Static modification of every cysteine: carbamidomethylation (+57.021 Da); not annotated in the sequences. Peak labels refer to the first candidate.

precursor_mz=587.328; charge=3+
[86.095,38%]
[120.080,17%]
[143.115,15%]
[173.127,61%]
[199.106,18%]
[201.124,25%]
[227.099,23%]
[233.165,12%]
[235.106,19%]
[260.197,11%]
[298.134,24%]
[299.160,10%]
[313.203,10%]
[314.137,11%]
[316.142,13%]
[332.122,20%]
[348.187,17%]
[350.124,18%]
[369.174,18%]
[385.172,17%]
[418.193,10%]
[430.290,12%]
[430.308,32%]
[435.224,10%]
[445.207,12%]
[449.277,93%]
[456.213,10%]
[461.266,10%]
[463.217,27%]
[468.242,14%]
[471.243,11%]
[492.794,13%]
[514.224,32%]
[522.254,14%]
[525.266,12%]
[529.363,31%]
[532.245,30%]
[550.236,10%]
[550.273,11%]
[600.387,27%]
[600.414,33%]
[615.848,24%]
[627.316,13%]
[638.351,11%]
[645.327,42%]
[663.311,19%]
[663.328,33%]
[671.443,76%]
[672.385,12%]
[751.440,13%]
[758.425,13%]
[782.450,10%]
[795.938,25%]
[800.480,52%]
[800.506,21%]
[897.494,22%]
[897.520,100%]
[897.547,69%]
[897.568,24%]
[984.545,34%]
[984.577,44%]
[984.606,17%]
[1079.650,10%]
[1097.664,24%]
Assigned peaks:
y2 +LK: 260.197
y4 +GL: 430.308
y5 +V: 529.363
y6 +A: 600.414
y7 +A: 671.443
y8 +E: 800.480
y9 +P: 897.547
y9++: 449.277
y10 +S: 984.577
y10++: 492.794
y11 +L: 1097.664
b2 +SL: 201.124
b6: 663.328
y11-H2O: 1079.650
b3-H2O: 298.134
b4-H2O: 385.172
b5-H2O: 532.245
b6-H2O: 645.327
a2: 173.127
SPE internal: 314.137
LDSF internal: 463.217
PEAAVG internal: 525.266
imm. L/I: 86.095
imm. F: 120.080
Proposed sequence: SLDSFLLSPEAAVGLLK [0.99]
Modified residues: none | Explained intensity: 53% | Cleavages seen: 10 of 16 | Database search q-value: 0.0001 | Protein: Transportin-3 (TNPO3, Q9Y5L0) | Protein positions: 547-563 | Observed mass: 1758.962 Da | Residues whose order the peaks leave open: S1-L2, D3-L6, G14-L15, L16-K17

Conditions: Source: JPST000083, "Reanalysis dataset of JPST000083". Species: Homo sapiens. Conditions of this sample: strain: 414C2 induced pluripotent stem cell line; material: cells. The protease here was trypsin. Acquisition instrument: TripleTOF 5600.